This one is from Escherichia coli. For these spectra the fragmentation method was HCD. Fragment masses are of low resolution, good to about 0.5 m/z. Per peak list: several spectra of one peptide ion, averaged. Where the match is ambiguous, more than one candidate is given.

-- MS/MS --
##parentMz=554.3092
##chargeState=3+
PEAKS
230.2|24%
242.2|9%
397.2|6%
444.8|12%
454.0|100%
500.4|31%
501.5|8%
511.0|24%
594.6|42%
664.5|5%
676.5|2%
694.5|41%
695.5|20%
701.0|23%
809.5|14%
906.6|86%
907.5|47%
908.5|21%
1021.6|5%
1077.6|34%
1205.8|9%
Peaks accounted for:
500.4 y(4)
694.5 y(6)
809.5 y(7)
906.6 y(8)
454.0 y(8) 2+
511.0 y(9) 2+
1077.6 y(10)
1205.8 y(11)
676.5 y(6)-H2O
444.8 y(8)-H2O 2+
501.5 y(4) M+1
695.5 y(6) M+1
907.5 y(8) M+1
Matches:
  LLQTQGNPDGHVILR: very high
PTMs: none | Chemical formula: C72H121N23O22 | Share of listed intensity explained: 76% | Cleavages seen: 7 of 14 | Species: Escherichia coli | Order not fixed by the main ion series: L1-T4, G10-H11, V12-R15